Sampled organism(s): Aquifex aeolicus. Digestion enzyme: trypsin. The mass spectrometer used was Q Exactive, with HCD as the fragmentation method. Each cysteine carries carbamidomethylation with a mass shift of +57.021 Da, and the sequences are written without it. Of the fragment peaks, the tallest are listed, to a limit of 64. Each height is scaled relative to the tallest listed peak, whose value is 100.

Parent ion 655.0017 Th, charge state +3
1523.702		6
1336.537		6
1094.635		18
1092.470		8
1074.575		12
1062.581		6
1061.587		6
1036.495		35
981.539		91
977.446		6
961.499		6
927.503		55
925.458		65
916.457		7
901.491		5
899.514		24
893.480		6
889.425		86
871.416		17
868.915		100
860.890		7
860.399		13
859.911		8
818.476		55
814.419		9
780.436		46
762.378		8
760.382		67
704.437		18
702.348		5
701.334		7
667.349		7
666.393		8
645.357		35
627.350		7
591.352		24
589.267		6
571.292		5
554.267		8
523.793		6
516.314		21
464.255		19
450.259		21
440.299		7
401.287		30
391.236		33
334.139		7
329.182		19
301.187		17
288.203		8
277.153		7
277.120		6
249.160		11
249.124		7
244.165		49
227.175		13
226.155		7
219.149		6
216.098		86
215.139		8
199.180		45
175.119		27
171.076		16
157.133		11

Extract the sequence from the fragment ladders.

Precursor m/z 655.0017 at 3+ works out to 1961.983 Da neutral mass.

y series (read from the C-terminus; start 19.018, water plus a proton):
y1 175.119: +156.101 = R
y2 288.203: +113.084 = L/I
y3 401.287: +113.084 = L/I
y4 516.314: +115.027 = D
y5 645.357: +129.043 = E
y6 760.382: +115.025 = D
y7 889.425: +129.043 = E
y8 1036.495: +147.070 = F
y ion 1523.702: +487.207 = a gap that this step does not resolve
Last y -> MH+ (whole peptide): 439.29 = a gap that this step does not resolve

The b ions, taken from the N-terminus, build up from a proton (1.007):
b2 227.175: +226.168 = a mass that would fit L/I + L/I
b4 440.299: +213.124 = maybe G + R, or N + V; order not shown
b6 666.393: +226.094 = maybe E + P; order not shown
b7 780.436: +114.043 = N
b8 927.503: +147.067 = F
b9 1074.575: +147.072 = F

Together the steps give <226.168><213.124><226.094>NFFEDEDLLR, with each open stretch written as its mass. Each L may be isoleucine.

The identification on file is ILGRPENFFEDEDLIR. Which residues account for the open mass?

The gap of 226.168 is IL, calculated 226.168.
The gap of 213.124 is GR, calculated 213.123.
The gap of 226.094 is PE, calculated 226.095.
Total: 1961.985 Da calculated, 1961.983 Da from the precursor.

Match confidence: very high, 99%
Peak annotations:
m/z 175.119: y1
m/z 288.203: y2
m/z 401.287: y3
m/z 516.314: y4
m/z 645.357: y5
m/z 760.382: y6
m/z 889.425: y7
m/z 1036.495: y8
m/z 1523.702: y12
m/z 868.915: y14 2+
m/z 925.458: y15 2+
m/z 227.175: b2
m/z 440.299: b4
m/z 666.393: b6
m/z 780.436: b7
m/z 927.503: b8
m/z 464.255: b8 2+
m/z 1074.575: b9
m/z 627.350: y5-H2O
m/z 871.416: y7-H2O
m/z 859.911: y14-H2O 2+
m/z 860.399: y14-NH3 2+
m/z 916.457: y15-H2O 2+
m/z 199.180: a2
m/z 899.514: a8
m/z 249.124: FE-CO internal
m/z 277.120: FE internal